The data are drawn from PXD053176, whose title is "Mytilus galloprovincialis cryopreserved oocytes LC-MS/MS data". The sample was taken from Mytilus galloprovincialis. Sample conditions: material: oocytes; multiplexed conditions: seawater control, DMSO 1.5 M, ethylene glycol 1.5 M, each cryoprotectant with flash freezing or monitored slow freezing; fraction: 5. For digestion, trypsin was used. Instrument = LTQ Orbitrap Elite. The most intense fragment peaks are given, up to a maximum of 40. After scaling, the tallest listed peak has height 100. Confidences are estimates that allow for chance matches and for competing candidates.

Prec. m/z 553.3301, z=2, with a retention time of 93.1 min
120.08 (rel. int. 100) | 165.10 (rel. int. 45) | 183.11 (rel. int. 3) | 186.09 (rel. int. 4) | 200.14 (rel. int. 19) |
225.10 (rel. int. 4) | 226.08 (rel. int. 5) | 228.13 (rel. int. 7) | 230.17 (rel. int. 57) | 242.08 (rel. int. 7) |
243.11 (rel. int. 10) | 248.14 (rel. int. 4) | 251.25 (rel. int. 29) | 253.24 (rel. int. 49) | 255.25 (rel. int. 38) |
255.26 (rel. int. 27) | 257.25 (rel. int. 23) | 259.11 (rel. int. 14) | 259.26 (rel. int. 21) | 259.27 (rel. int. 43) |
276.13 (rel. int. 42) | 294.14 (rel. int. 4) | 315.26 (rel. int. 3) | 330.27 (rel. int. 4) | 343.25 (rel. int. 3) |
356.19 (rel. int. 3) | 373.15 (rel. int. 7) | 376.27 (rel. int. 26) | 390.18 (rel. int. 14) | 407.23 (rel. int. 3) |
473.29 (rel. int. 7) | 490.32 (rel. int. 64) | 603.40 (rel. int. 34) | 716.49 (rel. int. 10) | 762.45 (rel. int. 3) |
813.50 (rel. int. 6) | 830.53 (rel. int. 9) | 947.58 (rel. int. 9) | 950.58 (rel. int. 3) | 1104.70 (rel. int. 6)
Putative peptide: FQNLINK(tmt) [0.99]
Mods: a TMT 6/10/11-plex tag on K7 | Molecular formula: C48[13C]4H85N12[15N]O13 | Precursor error: -3.4 ppm | Intensity explained: 56% | Backbone bonds with an ion: 5 of 6 | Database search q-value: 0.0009 | Protein match: Mitochondrial import inner membrane translocase subunit (MGAL_10B077171, A0A8B6G0I9) | Position in protein: 97-103 | Stretches of unproven order: F1-Q2
Fragment annotation:
120.08 F immonium
200.14 int NL-CO
228.13 int NL
230.17 tag ion
243.11 int QN
248.14 a2
259.11 b2-NH3
276.13 b2
356.19 int QNL
373.15 b3-NH3
376.27 y1
390.18 b3
473.29 y2-NH3
490.32 y2
603.40 y3
716.49 y4
813.50 y5-NH3
830.53 y5